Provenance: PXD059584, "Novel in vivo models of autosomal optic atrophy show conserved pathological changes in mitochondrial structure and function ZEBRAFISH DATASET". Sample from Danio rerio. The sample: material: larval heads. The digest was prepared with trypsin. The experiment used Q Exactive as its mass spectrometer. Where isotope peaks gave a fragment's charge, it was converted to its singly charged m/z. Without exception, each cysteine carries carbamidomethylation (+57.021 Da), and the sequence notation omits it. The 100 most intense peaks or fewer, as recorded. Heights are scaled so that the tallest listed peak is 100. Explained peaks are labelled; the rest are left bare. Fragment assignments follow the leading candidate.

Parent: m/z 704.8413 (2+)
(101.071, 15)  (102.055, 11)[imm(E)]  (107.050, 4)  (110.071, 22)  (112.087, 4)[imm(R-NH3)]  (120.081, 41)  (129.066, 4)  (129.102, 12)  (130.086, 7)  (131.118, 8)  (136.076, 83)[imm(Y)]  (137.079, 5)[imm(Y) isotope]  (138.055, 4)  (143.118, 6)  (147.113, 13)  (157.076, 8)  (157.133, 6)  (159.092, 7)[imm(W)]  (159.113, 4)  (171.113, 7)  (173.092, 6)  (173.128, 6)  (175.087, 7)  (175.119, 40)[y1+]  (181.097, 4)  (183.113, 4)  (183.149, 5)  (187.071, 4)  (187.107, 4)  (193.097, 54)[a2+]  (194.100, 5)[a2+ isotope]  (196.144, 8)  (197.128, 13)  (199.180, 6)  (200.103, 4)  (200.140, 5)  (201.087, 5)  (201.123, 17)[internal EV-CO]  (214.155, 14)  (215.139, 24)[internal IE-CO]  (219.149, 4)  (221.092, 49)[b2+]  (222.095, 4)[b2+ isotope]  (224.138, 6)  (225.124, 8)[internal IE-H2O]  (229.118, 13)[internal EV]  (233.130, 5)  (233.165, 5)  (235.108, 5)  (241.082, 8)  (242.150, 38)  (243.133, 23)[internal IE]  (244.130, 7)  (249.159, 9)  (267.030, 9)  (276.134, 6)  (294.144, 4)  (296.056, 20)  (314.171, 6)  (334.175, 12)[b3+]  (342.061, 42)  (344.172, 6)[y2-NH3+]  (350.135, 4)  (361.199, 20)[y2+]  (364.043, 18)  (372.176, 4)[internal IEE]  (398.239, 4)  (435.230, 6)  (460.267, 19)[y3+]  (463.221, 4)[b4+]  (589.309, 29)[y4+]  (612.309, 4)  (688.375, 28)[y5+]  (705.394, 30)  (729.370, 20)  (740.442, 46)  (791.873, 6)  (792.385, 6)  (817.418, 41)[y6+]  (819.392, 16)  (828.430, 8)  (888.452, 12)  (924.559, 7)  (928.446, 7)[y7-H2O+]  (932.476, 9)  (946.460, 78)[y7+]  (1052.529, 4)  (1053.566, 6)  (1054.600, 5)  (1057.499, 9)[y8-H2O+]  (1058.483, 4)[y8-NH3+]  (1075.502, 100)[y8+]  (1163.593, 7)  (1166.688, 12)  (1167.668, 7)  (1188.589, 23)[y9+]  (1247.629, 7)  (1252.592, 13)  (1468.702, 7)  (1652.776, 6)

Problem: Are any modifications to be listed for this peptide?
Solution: No modification to report.

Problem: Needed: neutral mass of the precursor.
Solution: M = (m/z − 1.00728) × 2 = 1407.668 Da.

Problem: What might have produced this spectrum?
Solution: GYIEEEVEVWR [99%]

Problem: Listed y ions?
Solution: y1, y2, y3, y4, y5, y6, y7, y8 and y9.

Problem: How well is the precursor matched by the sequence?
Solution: The deviation from the calculated m/z of 704.8408 is +0.7 ppm.

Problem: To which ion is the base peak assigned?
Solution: Assignment for m/z 1075.502: y8+, i.e. the last 8 residues (EEEVEVWR), charge 1+.